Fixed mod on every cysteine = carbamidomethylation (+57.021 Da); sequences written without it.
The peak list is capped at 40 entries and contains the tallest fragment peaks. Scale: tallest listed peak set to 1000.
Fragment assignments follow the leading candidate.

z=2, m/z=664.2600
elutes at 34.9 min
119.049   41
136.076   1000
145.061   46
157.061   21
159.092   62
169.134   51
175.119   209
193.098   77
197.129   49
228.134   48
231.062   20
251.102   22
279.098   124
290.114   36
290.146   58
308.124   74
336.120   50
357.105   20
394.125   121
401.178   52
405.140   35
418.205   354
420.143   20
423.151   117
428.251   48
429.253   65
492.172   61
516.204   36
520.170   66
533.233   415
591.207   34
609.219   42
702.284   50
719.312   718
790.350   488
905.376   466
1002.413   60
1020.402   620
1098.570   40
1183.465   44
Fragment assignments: Imm-Y at 136.076 | b2 at 145.061 | Imm-W at 159.092 | y1 at 175.119 | int DD at 231.062 | int YD-CO at 251.102 | int YD at 279.098 | b3-H2O at 290.114 | y2 at 290.146 | b3 at 308.124 | int GYD at 336.120 | int YDD at 394.125 | y3-NH3 at 401.178 | b4-H2O at 405.140 | y3 at 418.205 | b4 at 423.151 | y4-NH3 at 516.204 | b5-H2O at 520.170 | y4 at 533.233 | b6-H2O at 591.207 | b6 at 609.219 | y5-NH3 at 702.284 | y5 at 719.312 | y6 at 790.350 | y7 at 905.376 | y8 at 1020.402 | y9 at 1183.465
Hits:
#1 SGYDDAWDQDR	fairly confident
Chemical formula: C55H74N16O23 | Theoretical neutral mass: 1326.5113 Da | Precursor error: -4.4 ppm | Explained intensity: 90% | Cleavages seen: 9 of 10 | Species: Homo sapiens | Observed mass: 1326.505 Da | Order not fixed by the main ion series: S1-G2

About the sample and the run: Sample source (organism): Homo sapiens. Fragmentation was carried out by HCD.